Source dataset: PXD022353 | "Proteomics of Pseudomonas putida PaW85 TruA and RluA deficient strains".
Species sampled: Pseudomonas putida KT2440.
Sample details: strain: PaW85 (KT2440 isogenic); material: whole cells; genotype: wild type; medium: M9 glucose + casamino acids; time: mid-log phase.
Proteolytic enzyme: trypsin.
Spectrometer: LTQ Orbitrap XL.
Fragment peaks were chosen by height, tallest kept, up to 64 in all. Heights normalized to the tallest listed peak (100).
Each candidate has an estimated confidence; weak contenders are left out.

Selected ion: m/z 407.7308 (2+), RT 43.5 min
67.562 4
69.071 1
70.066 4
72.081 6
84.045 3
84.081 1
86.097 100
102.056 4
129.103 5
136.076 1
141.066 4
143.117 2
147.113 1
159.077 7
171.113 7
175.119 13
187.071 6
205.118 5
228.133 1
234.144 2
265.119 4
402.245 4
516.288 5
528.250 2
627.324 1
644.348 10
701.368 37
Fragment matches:
y(1) +R: 175.119
y(4) +GIG: 402.245
y(5) +N: 516.288
y(7) +GA: 644.348
y(8) +G: 701.368
b(2) +IG: 171.113
b(3) +G: 228.133
y(7)-NH3: 627.324
a(2): 143.117
imm(L/I): 86.097
ID: IGGANGIGR 0.98
Modifications: none
Formula: C33H59N13O11
Theoretical neutral mass: 813.4457 Da
Intensity explained: 75%
Bond coverage: 6 of 8
Protein match: Argininosuccinate synthase (argG, P59604)
Protein positions: 251-259